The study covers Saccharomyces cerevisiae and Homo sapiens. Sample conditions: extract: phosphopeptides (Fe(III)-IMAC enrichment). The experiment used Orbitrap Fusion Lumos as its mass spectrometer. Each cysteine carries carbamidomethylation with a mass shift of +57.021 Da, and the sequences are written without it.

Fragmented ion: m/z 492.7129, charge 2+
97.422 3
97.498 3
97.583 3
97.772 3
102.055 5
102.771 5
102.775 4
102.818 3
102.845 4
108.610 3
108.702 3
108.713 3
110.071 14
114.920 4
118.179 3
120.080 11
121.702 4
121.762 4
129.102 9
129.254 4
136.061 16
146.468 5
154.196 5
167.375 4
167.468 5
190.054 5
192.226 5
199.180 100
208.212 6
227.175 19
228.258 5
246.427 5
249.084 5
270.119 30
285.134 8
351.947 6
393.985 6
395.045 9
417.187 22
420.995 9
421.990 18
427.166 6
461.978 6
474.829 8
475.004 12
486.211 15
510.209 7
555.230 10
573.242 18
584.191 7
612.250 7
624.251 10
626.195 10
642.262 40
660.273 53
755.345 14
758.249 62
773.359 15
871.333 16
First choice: ILSSS[Phospho]FHN
Est. probability: 95%
Mods: phosphorylation on S5
Molecular formula: C40H62N11O16P
Precursor mass error: -0.1 ppm
Share of listed intensity explained: 56%
Backbone bonds with an ion: 5 of 7
Measured neutral mass: 983.411 Da
Residues whose order the peaks leave open: H7-N8
What each peak is: H immonium at 110.071; F immonium at 120.080; a2 at 199.180; b2 at 227.175; y2 at 270.119; int FH at 285.134; y3 at 417.187; y7-H2O^2 at 427.166; y4-H3PO4 at 486.211; y5-H3PO4 at 573.242; y4 at 584.191; y6-H3PO4 at 660.273; y6 at 758.249; y7-H3PO4 at 773.359; y7 at 871.333